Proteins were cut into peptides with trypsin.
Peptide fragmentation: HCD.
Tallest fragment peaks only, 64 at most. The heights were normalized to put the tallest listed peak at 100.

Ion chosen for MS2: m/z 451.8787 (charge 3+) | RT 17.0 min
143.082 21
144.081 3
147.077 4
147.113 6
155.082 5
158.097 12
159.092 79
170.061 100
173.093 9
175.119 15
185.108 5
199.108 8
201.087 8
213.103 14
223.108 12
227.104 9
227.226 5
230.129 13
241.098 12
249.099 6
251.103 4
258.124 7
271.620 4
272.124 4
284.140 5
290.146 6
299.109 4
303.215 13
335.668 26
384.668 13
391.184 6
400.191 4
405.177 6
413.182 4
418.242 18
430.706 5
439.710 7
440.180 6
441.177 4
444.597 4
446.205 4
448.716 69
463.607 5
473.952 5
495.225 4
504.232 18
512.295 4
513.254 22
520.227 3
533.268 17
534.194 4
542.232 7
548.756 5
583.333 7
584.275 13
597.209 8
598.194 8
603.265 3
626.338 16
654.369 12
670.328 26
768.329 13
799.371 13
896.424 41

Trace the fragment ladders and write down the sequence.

The precursor at m/z 451.8787 with charge 3+ has a neutral mass of 1352.614 Da.

y ladder (C-terminus first), start = water + proton (19.018):
y1 147.113: +128.095 = K
y2 303.215: +156.102 = R
y3 418.242: +115.027 = D
y4 533.268: +115.026 = D
y5 670.328: +137.060 = H
y6 799.371: +129.043 = E
y7 896.424: +97.053 = P
What is left from the last y ion to MH+: 457.20 = an unread stretch

Reading, N- to C-terminus: [gap 457.20]PEHDDRK (unresolved stretches are given as masses).

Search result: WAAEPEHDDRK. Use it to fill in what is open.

The gap of 457.20 is WAAE, calculated 457.196.
The whole peptide comes to 1352.611 Da, against 1352.614 measured.

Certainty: 99%
Fragment annotation: 147.113 y1; 303.215 y2; 418.242 y3; 533.268 y4; 670.328 y5; 335.668 y5^2+; 799.371 y6; 400.191 y6^2+; 896.424 y7; 448.716 y7^2+; 548.756 y9^2+; 584.275 y10^2+; 258.124 b2; 391.184 y6-H2O^2+; 439.710 y7-H2O^2+; 504.232 y8-H2O^2+; 230.129 a2; 446.205 p-NH3^3+; 143.082 internal AA; 173.093 internal AE-CO; 199.108 internal EP-CO; 201.087 internal AE; 227.104 internal EP; 272.124 internal AAE; 159.092 W immonium